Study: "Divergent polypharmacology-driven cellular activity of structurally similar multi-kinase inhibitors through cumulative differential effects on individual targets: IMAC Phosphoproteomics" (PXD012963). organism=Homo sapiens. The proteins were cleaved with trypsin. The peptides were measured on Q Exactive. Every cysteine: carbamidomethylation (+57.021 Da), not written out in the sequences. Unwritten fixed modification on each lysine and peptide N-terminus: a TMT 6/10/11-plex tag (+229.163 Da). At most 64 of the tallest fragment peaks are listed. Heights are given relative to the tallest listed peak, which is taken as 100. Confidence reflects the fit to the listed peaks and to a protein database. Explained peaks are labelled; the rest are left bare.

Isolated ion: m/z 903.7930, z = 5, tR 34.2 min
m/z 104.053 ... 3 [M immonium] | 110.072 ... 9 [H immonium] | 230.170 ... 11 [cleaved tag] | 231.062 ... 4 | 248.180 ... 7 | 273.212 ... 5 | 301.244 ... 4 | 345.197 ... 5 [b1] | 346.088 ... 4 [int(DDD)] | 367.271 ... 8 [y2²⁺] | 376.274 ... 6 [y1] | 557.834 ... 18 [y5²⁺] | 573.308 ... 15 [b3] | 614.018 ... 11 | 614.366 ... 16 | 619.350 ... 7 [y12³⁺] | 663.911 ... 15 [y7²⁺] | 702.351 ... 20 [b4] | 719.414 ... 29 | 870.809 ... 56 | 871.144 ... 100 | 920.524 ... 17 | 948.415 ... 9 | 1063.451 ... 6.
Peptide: DLDEM[Oxidation]DDDDDDDDVGDHDDDHPGM[Oxidation]EVVLHEDKK
Assignment confidence: long shot, 35%
Competing matches: DLDEMDDDDDDDDVGDHDDDHP[Oxidation]GM[Oxidation]EVVLHEDKK, long shot, 30%; DLDEMDDDDDDDDVGDHDDDH[Oxidation]PGM[Oxidation]EVVLHEDKK, long shot, 5%; DLDEMDDDDDDDDVGDH[Oxidation]DDDHPGM[Oxidation]EVVLHEDKK, long shot, 5%; something else, long shot, 25%
Localization is not certain.
Precursor neutral mass: 4513.929 Da